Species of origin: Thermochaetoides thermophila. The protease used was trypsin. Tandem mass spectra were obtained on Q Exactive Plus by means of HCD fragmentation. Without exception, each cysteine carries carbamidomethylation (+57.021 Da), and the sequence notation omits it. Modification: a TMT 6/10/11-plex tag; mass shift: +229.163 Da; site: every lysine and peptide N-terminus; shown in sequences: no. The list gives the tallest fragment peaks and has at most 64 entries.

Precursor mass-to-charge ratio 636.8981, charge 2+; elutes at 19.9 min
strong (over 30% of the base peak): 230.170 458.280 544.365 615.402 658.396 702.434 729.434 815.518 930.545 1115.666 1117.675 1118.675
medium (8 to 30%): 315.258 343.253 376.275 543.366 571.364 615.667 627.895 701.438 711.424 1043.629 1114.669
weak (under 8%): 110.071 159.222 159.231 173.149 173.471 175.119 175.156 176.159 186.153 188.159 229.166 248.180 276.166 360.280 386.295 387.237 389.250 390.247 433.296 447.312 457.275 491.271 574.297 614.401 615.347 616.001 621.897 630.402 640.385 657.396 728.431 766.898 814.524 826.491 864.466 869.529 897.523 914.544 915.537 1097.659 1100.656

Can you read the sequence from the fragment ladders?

Precursor m/z 636.8981, charge 2+, neutral mass 1271.782 Da.

y ladder, starting at 19.018 for water plus a proton, read from the C-terminus:
y1 376.275: +357.257 = K(+229.16)
y2 447.312: +71.037 = A
y3 544.365: +97.053 = P
y4 615.402: +71.037 = A
y5 702.434: +87.032 = S
y6 815.518: +113.084 = L/I
y7 930.545: +115.027 = D
Difference between MH+ and the last y ion: 342.24 = L/I with the terminal +229.16

b ions read from the N-terminal end; the starting point is a proton (1.007):
b1 343.253: +342.246 = L/I with the terminal +229.16
b2 458.280: +115.027 = D
b3 571.364: +113.084 = L/I
b4 658.396: +87.032 = S
b5 729.434: +71.038 = A
b6 826.491: +97.057 = P
b7 897.523: +71.032 = A
MH+ less water exceeds the last b ion by 357.26, corresponding to K(+229.16)

Record: peptide IDLSAPAK, matched; mass 1271.785 Da, calculated. Telling L from I takes more than these masses.

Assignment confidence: confident, 99%
Peak annotations:
* 230.170 = cleaved tag
* 315.258 = a1
* 343.253 = b1
* 376.275 = y1
* 447.312 = y2
* 458.280 = b2
* 543.366 = a3
* 544.365 = y3
* 571.364 = b3
* 615.402 = y4
* 627.895 = p-H2O^2
* 630.402 = a4
* 640.385 = b4-H2O
* 658.396 = b4
* 701.438 = a5
* 702.434 = y5
* 711.424 = b5-H2O
* 729.434 = b5
* 815.518 = y6
* 826.491 = b6
* 869.529 = a7
* 897.523 = b7
* 930.545 = y7